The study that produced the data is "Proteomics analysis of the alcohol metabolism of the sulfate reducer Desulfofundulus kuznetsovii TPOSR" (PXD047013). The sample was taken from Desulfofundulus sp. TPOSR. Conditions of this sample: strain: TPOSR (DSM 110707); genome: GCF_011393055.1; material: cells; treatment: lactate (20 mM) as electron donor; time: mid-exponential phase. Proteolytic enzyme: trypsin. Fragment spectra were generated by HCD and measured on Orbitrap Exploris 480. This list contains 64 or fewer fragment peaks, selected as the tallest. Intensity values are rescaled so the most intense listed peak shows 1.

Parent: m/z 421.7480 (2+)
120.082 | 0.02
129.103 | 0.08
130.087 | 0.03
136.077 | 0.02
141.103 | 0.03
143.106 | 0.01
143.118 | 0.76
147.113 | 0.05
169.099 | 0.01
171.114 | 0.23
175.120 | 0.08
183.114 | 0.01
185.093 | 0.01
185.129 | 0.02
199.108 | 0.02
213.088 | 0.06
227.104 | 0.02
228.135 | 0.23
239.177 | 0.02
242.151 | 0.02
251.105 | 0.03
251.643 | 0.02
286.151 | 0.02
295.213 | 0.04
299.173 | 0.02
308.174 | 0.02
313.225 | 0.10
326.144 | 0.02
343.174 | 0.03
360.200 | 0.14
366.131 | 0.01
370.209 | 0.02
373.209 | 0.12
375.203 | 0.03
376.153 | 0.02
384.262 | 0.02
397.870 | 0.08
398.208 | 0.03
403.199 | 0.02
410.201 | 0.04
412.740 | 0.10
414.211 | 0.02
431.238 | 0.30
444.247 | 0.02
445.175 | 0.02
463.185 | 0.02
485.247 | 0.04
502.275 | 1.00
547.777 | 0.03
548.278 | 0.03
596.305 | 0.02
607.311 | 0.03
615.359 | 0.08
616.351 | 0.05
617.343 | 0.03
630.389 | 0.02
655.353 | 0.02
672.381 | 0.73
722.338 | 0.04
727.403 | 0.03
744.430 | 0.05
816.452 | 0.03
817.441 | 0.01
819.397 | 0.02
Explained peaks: 175.120 = y1 +R | 360.200 = y3 +GQ | 431.238 = y4 +A | 502.275 = y5 +A | 251.643 = y5^2 | 615.359 = y6 +I | 672.381 = y7 +G | 171.114 = b2 +GL | 228.135 = b3 +G | 286.151 = y2-NH3 | 343.174 = y3-NH3 | 414.211 = y4-NH3 | 485.247 = y5-NH3 | 655.353 = y7-NH3 | 143.118 = a2 | 412.740 = p-H2O^2 | 185.129 = IA internal | 242.151 = GIA internal
Best hit: GLGIAAGQR
Match confidence: near certain, 99%
PTMs: none
Elemental formula: C35H63N13O11
Theoretical neutral mass: 841.4770 Da
Explained intensity: 73%
Bond coverage: 6 of 8
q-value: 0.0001
Stretches of unproven order: G1-L2, G7-Q8